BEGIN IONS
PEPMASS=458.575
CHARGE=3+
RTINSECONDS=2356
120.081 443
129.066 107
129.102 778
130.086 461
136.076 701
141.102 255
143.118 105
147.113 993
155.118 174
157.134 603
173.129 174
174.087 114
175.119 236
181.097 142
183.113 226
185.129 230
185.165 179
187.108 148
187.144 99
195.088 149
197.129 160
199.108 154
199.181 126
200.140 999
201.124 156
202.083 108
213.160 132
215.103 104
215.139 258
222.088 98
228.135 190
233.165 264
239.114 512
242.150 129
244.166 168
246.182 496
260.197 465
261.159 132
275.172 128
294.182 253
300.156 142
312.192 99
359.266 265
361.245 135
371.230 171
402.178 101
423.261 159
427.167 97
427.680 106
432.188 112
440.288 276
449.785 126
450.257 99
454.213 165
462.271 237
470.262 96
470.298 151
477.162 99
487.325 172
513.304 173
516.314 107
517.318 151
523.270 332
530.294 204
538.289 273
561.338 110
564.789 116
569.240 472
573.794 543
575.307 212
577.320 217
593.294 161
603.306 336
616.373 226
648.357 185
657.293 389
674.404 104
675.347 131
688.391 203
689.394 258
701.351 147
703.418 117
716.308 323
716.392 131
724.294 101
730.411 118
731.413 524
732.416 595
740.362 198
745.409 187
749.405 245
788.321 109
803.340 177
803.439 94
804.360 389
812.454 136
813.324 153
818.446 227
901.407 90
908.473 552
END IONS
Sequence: NITHYEEQLVK 99%
Mods: none
Molecular formula: C61H96N16O20
Matched intensity: 32%
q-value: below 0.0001
Residues whose order the peaks leave open: N1-I2
Annotated peaks: 147.113 = y1+, 246.182 = y2+, 359.266 = y3+, 487.325 = y4+, 244.166 = y4++, 616.373 = y5+, 745.409 = y6+, 908.473 = y7+, 523.270 = y8++, 573.794 = y9++, 228.135 = b2+, 129.102 = y1-H2O+, 130.086 = y1-NH3+, 470.298 = y4-NH3+, 564.789 = y9-H2O++, 200.140 = a2+, 402.178 = THY internal, 470.262 = EQLV internal, 136.076 = immonium Y
Likely interfering peptide: ALDVIQAGK, 2+, precursor 457.77. Ions: 185.129 = b2+, 275.172 = y3+, 300.156 = b3+, 516.314 = y5+, 730.411 = y7+

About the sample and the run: The sample is from Cricetulus griseus. The sample: strain: CHO-K1GS (non-antibody producing); material: cell pellet; medium: CD FortiCHO with 4 mM L-glutamine; treatment: cycloheximide before harvest; dose: 100 µg/ml for 5 min; time: 96 h (exponential phase). Digest: trypsin. Setup: Orbitrap Eclipse, HCD.